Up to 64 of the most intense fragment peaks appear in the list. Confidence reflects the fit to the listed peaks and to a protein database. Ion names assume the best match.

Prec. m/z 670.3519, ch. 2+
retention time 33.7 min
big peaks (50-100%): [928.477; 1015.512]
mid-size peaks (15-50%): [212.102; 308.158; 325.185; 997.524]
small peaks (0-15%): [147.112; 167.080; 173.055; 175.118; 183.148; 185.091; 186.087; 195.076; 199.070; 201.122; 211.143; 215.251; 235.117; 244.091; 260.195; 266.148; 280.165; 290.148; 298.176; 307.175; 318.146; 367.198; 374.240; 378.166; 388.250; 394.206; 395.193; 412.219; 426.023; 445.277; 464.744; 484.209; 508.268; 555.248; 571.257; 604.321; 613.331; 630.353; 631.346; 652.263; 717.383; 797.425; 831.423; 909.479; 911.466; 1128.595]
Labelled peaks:
- 147.112: y1
- 260.195: y2
- 374.240: y3
- 445.277: y4
- 630.353: y6
- 717.383: y7
- 831.423: y8
- 928.477: y9
- 464.744: y9++
- 1015.512: y10
- 508.268: y10++
- 1128.595: y11
- 613.331: y12++
- 212.102: b2
- 325.185: b3
- 412.219: b4
- 911.466: y9-NH3
- 604.321: y12-H2O++
- 195.076: b2-NH3
- 307.175: b3-H2O
- 308.158: b3-NH3
- 394.206: b4-H2O
- 395.193: b4-NH3
- 167.080: internal SP-H2O
- 183.148: internal PL-CO
- 185.091: internal SP
- 186.087: internal GQ
- 201.122: internal LS
- 211.143: internal PL
- 280.165: internal PLS-H2O
- 298.176: internal PLS
- 555.248: internal PNSGQA
Leading candidate: NPLSPNSGQANLK
Est. probability: 99%
Modifications: none; Elemental formula: C56H94N18O20; Precursor error: +0.1 ppm; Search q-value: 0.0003; Precursor neutral mass: 1338.689 Da; Order not shown by the fragments: G8-Q9

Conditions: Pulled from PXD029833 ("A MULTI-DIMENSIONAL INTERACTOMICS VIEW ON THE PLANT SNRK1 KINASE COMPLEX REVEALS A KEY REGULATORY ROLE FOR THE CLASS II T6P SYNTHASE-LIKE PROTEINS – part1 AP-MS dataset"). Material from Arabidopsis thaliana was analysed. Digestion: trypsin.